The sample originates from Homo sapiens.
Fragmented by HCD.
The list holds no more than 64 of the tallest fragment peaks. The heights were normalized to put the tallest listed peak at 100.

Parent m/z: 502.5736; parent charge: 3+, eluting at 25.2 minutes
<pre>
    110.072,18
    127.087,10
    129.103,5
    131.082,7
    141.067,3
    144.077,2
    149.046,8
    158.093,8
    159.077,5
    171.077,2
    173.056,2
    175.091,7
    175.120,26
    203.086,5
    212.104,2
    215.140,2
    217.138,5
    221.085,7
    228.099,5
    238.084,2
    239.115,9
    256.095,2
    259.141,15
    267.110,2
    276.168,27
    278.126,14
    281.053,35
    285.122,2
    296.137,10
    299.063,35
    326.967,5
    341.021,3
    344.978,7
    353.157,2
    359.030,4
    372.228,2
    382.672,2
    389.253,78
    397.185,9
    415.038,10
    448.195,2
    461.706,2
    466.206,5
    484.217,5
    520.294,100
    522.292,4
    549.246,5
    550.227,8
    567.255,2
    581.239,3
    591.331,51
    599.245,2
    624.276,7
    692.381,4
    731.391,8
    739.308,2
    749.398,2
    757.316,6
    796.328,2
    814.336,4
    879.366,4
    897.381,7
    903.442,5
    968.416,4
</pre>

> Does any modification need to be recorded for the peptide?
No modifications to list.

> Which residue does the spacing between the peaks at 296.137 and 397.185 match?
Here the gap is 101.048, a match for threonine (T) with its residue mass of 101.048.

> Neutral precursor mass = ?
Neutral mass: 1504.699 Da; formula: (m/z − 1.00728) × 3.

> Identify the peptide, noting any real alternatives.
1) SAHTSTGDGTAMITR 99%

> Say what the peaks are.
y4 = 520.294 | y3 = 389.253 | y5 = 591.331 | y2 = 276.168 | y1 = 175.120 | immonium H = 110.072 | y2-NH3 = 259.141 | b3-H2O = 278.126 | b3 = 296.137 | internal-HT = 239.115 | b4 = 397.185 | b12-H2O^2 = 550.227 | y7-H2O = 731.391 | y1-NH3 = 158.093 | b10-H2O = 897.381 | a2 = 131.082 | internal-AM-CO = 175.091 | b7-H2O = 624.276 | b8 = 757.316 | b5 = 484.217 | y9-H2O = 903.442 | b5-H2O = 466.206 | internal-AM = 203.086 | b2 = 159.077 | y6 = 692.381 | b11-H2O = 968.416 | b9 = 814.336 | b2-H2O = 141.067 | internal-IT = 215.140 | b8-H2O = 739.308 | y7 = 749.398 | b6-H2O = 567.255 | y3-NH3 = 372.228 | internal-GD = 173.056 | b9-H2O = 796.328

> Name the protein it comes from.
Succinate dehydrogenase [ubiquinone] flavoprotein subunit, mitochondrial (SDHA, P31040), residues 268 to 282.

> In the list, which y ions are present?
y1, y2, y3, y4, y5, y6 and y7.

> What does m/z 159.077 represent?
For m/z 159.077, the assignment is b2: the first 2 residues (SA), charge 1+.

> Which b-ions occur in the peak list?
b2, b3, b4, b5, b8 and b9.